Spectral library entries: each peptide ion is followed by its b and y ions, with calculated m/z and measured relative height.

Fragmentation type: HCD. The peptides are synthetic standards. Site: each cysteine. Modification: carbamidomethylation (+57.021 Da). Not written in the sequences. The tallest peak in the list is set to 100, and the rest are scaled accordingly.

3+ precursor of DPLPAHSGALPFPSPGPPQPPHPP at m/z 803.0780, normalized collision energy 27
-----
(116.071, 5) <y(1)>,
(213.087, 2) <b(2)>,
(213.123, 12) <y(2)>,
(326.171, 7) <b(3)>,
(433.730, 39) <y(8)++>,
(462.240, 6) <y(9)++>,
(480.251, 5) <b(10)++>,
(510.767, 100) <y(10)++>,
(528.777, 13) <b(11)++>,
(544.288, 15) <y(5)>,
(554.283, 9) <y(11)++>,
(602.311, 7) <b(12)++>,
(602.809, 39) <y(12)++>,
(650.838, 4) <b(13)++>,
(672.346, 4) <y(6)>,
(724.870, 12) <y(14)++>,
(769.399, 8) <y(7)>,
(781.412, 3) <y(15)++>,
(846.410, 9) <b(9)>,
(866.452, 14) <y(8)>,
(923.473, 16) <y(9)>,
(959.495, 34) <b(10)>,
(980.999, 6) <b(20)++>,
(1020.526, 31) <y(10)>,
(1107.558, 11) <y(11)>,
(1203.616, 45) <b(12)>,
(1204.611, 38) <y(12)>,
(1387.700, 10) <b(14)>
-----

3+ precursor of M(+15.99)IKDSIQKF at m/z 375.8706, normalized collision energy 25
-----
(166.086, 44) <y(1)>,
(211.624, 6) <y(3)++>,
(252.628, 3) <b(4)++>,
(261.127, 9) <b(2)>,
(268.166, 7) <y(4)++>,
(294.181, 35) <y(2)>,
(296.144, 9) <b(5)++>,
(311.682, 16) <y(5)++>,
(369.195, 3) <y(6)++>,
(389.222, 3) <b(3)>,
(422.240, 100) <y(3)>,
(433.243, 29) <y(7)++>,
(489.785, 28) <y(8)++>,
(504.249, 15) <b(4)>,
(535.324, 12) <y(4)>,
(591.281, 99) <b(5)>,
(622.356, 9) <y(5)>,
(704.365, 6) <b(6)>,
(737.383, 10) <y(6)>,
(832.423, 1) <b(7)>
-----

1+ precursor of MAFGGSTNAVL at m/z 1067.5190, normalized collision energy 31
-----
(203.085, 13) <b(2)>,
(464.196, 18) <b(5)>,
(551.228, 13) <b(6)>,
(766.319, 23) <b(8)>,
(837.356, 100) <b(9)>,
(936.424, 12) <b(10)>
-----

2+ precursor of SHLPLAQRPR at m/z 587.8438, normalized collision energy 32
-----
(175.119, 52) <y(1)>,
(225.098, 100) <b(2)>,
(272.172, 21) <y(2)>,
(338.182, 68) <b(3)>,
(419.256, 20) <y(7)++>,
(475.798, 15) <y(8)++>,
(837.505, 70) <y(7)>,
(950.589, 16) <y(8)>
-----

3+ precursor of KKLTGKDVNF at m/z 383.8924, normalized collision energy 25
-----
(129.102, 31) <b(2)++>,
(166.086, 100) <y(1)>,
(257.197, 7) <b(2)>,
(280.129, 3) <y(2)>,
(370.281, 7) <b(3)>,
(386.240, 5) <b(7)++>,
(435.774, 13) <b(8)++>,
(492.795, 20) <b(9)++>,
(528.350, 2) <b(5)>,
(656.445, 2) <b(6)>,
(679.341, 2) <y(6)>,
(771.472, 4) <b(7)>
-----

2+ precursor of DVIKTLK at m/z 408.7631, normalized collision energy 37
-----
(147.113, 83) <y(1)>,
(215.103, 46) <b(2)>,
(260.197, 50) <y(2)>,
(301.715, 4) <y(5)++>,
(328.187, 4) <b(3)>,
(361.245, 100) <y(3)>,
(489.340, 67) <y(4)>,
(557.329, 12) <b(5)>,
(602.424, 71) <y(5)>
-----

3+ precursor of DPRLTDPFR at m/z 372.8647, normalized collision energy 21
-----
(175.119, 7) <y(1)>,
(210.124, 49) <y(3)++>,
(213.087, 1) <b(2)>,
(241.640, 1) <b(4)++>,
(267.637, 4) <y(4)++>,
(292.164, 15) <b(5)++>,
(322.187, 13) <y(2)>,
(349.677, 16) <b(6)++>,
(369.188, 8) <b(3)>,
(419.240, 100) <y(3)>,
(452.754, 5) <y(7)++>,
(482.272, 12) <b(4)>,
(501.280, 5) <y(8)++>,
(534.267, 17) <y(4)>,
(583.320, 30) <b(5)>,
(635.315, 4) <y(5)>,
(698.347, 7) <b(6)>
-----

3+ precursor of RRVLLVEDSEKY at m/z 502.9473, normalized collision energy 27
-----
(182.081, 12) <y(1)>,
(310.176, 7) <y(2)>,
(369.261, 1) <b(6)++>,
(433.782, 3) <b(7)++>,
(491.296, 37) <b(8)++>,
(526.251, 3) <y(4)>,
(534.812, 17) <b(9)++>,
(599.333, 100) <b(10)++>,
(663.380, 30) <b(11)++>
-----

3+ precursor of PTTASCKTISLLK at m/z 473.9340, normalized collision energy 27
-----
(147.113, 36) <y(1)>,
(187.144, 5) <y(3)++>,
(199.108, 23) <b(2)>,
(260.197, 12) <y(2)>,
(300.155, 3) <b(3)>,
(371.193, 4) <b(4)>,
(373.281, 4) <y(3)>,
(373.679, 2) <b(7)++>,
(401.773, 3) <y(7)++>,
(424.203, 5) <b(8)++>,
(460.313, 18) <y(4)>,
(481.789, 5) <y(8)++>,
(524.261, 3) <b(10)++>,
(525.305, 20) <y(9)++>,
(560.823, 20) <y(10)++>,
(573.397, 14) <y(5)>,
(611.347, 100) <y(11)++>,
(618.255, 6) <b(6)>,
(637.345, 5) <b(12)++>,
(661.871, 98) <y(12)++>,
(674.445, 34) <y(6)>,
(746.350, 5) <b(7)>,
(802.540, 5) <y(7)>,
(1049.602, 5) <y(9)>,
(1120.639, 3) <y(10)>
-----

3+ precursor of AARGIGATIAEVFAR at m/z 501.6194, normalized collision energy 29
-----
(175.119, 13) <y(1)>,
(197.116, 3) <y(3)++>,
(246.156, 15) <y(2)>,
(246.650, 4) <y(4)++>,
(299.183, 4) <b(3)>,
(311.171, 2) <y(5)++>,
(346.690, 7) <y(6)++>,
(349.701, 21) <b(8)++>,
(393.224, 64) <y(3)>,
(403.232, 5) <y(7)++>,
(406.243, 16) <b(9)++>,
(441.761, 10) <b(10)++>,
(469.288, 4) <b(5)>,
(492.293, 68) <y(4)>,
(506.283, 4) <b(11)++>,
(526.310, 6) <b(6)>,
(597.347, 22) <b(7)>,
(621.336, 73) <y(5)>,
(692.373, 100) <y(6)>,
(698.394, 73) <b(8)>,
(805.457, 10) <y(7)>,
(811.478, 18) <b(9)>,
(882.516, 6) <b(10)>,
(906.504, 2) <y(8)>,
(1011.558, 6) <b(11)>
-----

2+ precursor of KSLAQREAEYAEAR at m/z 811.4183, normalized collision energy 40
-----
(175.119, 68) <y(1)>,
(216.134, 5) <b(2)>,
(246.156, 100) <y(2)>,
(329.218, 4) <b(3)>,
(375.199, 4) <y(3)>,
(400.255, 5) <b(4)>,
(446.236, 7) <y(4)>,
(507.272, 5) <b(9)++>,
(547.765, 4) <y(9)++>,
(588.804, 5) <b(10)++>,
(609.299, 23) <y(5)>,
(611.794, 4) <y(10)++>,
(624.323, 5) <b(11)++>,
(647.313, 5) <y(11)++>,
(684.415, 7) <b(6)>,
(688.844, 4) <b(12)++>,
(703.855, 5) <y(12)++>,
(738.342, 7) <y(6)>,
(747.371, 16) <y(13)++>,
(809.379, 23) <y(7)>,
(813.458, 2) <b(7)>,
(884.495, 4) <b(8)>,
(938.421, 21) <y(8)>,
(1013.537, 16) <b(9)>,
(1176.601, 4) <b(10)>,
(1247.638, 5) <b(11)>,
(1376.680, 11) <b(12)>
-----

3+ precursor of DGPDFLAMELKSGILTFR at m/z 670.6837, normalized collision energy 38
-----
(173.056, 3) <b(2)>,
(175.119, 13) <y(1)>,
(270.108, 15) <b(3)>,
(322.187, 5) <y(2)>,
(385.135, 5) <b(4)>,
(423.235, 11) <y(3)>,
(461.279, 10) <y(8)++>,
(517.821, 5) <y(9)++>,
(532.204, 2) <b(5)>,
(536.319, 18) <y(4)>,
(582.343, 5) <y(10)++>,
(647.863, 10) <y(11)++>,
(649.403, 6) <y(5)>,
(683.382, 15) <y(12)++>,
(706.425, 30) <y(6)>,
(739.924, 10) <y(13)++>,
(793.457, 100) <y(7)>,
(813.458, 7) <y(14)++>,
(870.971, 5) <y(15)++>,
(921.552, 46) <y(8)>,
(1034.636, 26) <y(9)>,
(1163.678, 20) <y(10)>,
(1294.719, 14) <y(11)>,
(1365.756, 11) <y(12)>,
(1478.840, 2) <y(13)>
-----

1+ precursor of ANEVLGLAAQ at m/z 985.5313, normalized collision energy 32
-----
(147.076, 27) <y(1)>,
(186.087, 29) <b(2)>,
(218.114, 38) <y(2)>,
(289.151, 17) <y(3)>,
(315.130, 100) <b(3)>,
(402.235, 7) <y(4)>,
(414.198, 56) <b(4)>,
(459.256, 10) <y(5)>,
(527.282, 13) <b(5)>,
(572.340, 15) <y(6)>,
(584.304, 35) <b(6)>,
(697.388, 26) <b(7)>,
(768.425, 22) <b(8)>,
(839.462, 6) <b(9)>
-----